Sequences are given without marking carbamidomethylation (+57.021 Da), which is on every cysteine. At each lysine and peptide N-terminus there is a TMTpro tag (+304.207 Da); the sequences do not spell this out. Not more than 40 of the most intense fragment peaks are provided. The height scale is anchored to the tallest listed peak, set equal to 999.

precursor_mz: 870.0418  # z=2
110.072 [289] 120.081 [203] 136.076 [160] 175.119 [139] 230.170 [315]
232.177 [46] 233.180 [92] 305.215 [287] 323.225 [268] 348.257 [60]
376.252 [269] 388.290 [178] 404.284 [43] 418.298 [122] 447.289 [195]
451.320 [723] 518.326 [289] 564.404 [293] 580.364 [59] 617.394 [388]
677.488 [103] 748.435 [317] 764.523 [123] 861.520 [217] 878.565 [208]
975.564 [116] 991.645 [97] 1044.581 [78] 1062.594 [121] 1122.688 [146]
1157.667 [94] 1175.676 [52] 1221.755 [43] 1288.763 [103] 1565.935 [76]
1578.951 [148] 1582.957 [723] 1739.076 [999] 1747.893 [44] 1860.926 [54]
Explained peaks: y_1 451.320, y_2 564.404, y_3 677.488, y_4 764.523, y_5 878.565, y_6 991.645, y_7 1122.688, y_8 1221.755, b_1 376.252, b_2 447.289, b_3 518.326, b_4 617.394, b_5 748.435, b_6 861.520, b_7 975.564, b_8 1062.594, b_9 1175.676, b_10 1288.763, b_8-H2O 1044.581, b_9-H2O 1157.667, a_1 348.257, p 1739.076, intact tag 305.215
Possible identities:
#1 AAAVMINSILK	99%
Modified residues: only the fixed ones
Elemental formula: C66[13C]14H141N15[15N]4O20S
Theoretical neutral mass: 1738.0672 Da
Precursor error: +1.1 ppm
Intensity explained: 64%
Bond coverage: 10 of 10
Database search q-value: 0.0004
Source protein: Maestro heat-like repeat-containing protein family member 1 isoform X4 (MROH1, A0A9F5J4N6)
Observed mass: 1738.069 Da

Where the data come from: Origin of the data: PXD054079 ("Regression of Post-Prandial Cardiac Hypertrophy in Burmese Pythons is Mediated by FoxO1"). The sample under study is from Python bivittatus. The sample: material: heart ventricle tissue; mixed: pooled feeding timepoints (TMT multiplex). The digest was prepared with trypsin. Spectra from Q Exactive HF-X. Where isotope peaks gave a fragment's charge, it was converted to its singly charged m/z.